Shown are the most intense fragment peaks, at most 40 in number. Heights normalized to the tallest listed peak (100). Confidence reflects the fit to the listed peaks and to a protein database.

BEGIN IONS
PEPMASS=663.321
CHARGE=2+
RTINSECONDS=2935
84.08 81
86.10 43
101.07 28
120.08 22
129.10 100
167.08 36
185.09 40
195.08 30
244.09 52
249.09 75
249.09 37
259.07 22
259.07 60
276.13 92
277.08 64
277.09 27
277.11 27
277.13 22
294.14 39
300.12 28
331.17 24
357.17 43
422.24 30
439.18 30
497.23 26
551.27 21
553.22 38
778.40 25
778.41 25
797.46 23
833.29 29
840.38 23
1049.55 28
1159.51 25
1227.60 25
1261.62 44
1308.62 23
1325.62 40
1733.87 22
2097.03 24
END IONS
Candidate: M[Oxidation]ESALDQLKQF - probable, 90%
Modified residues: oxidation on M1
Formula: C57H92N14O20S
Calculated mass: 1324.6333 Da
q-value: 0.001
Organism: Homo sapiens
Residues the ladder does not order: M1-E2, S3-L5, D6-L8, Q10-F11
Peak annotations:
m/z 276.13: y2-H2O
m/z 277.08: b2
m/z 259.07: b2-H2O
m/z 294.14: y2
m/z 422.24: y3
m/z 1049.55: y9
m/z 300.12: b3-CH4SO
m/z 778.41: y6

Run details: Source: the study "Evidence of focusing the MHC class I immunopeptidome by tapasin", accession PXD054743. This one is from Homo sapiens. The sample: strain: LCL 721.220; material: B-lymphoblast cell line; genotype: HLA-B*44:02 with tapasin; extract: MHC class I immunoaffinity purified peptides, acid eluted; fraction: 3. Digestion: none; peptides measured without protease treatment. Which instrument? TripleTOF 5600.